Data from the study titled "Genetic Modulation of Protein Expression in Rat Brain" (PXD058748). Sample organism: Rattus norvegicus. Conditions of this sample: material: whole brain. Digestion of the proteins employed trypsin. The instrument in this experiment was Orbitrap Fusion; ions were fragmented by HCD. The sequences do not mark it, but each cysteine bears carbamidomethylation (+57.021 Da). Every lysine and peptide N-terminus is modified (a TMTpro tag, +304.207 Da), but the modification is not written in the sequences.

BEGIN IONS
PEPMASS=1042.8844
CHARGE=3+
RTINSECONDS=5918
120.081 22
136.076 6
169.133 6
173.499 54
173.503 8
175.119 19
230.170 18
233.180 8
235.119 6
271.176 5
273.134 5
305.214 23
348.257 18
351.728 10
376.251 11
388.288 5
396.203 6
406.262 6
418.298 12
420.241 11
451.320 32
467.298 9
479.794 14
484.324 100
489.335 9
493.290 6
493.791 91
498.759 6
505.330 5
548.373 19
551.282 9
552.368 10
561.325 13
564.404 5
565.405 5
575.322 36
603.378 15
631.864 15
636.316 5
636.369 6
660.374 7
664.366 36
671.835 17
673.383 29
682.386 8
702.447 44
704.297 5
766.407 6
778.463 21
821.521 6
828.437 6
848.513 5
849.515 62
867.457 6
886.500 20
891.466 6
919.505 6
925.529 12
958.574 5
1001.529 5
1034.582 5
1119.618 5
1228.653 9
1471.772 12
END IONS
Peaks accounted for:
ion	m/z
y1	175.119
y4	484.324
y8	886.500
y9	1001.529
y11	1228.653
y12(2+)	664.366
y14	1471.772
b1	376.251
b2	489.335
b3	603.378
b4	702.447
b5	849.515
b6(2+)	493.791
b7(2+)	575.322
b8(2+)	631.864
b9(2+)	682.386
b11(2+)	828.437
y2-NH3	271.176
y4-NH3	467.298
b9-H2O(2+)	673.383
b13-H2O(2+)	891.466
a1	348.257
a5	821.521
F immonium	120.081
Y immonium	136.076
cleaved tag	305.214
Best candidate: ALNVFHYLTYEGSVNLDSISDPVLR
Posterior probability: 0.99
PTMs: only the fixed ones
Theoretical neutral mass: 3125.6358 Da
Bonds covered: 16 of 24
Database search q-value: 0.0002
Protein: Neurobeachin (Nbea, A0A8I6AP41)
Protein's organism: Rattus norvegicus
Order not shown by the fragments: Y10-E11, G12-S13, N15-L16, S18-D21, P22-L24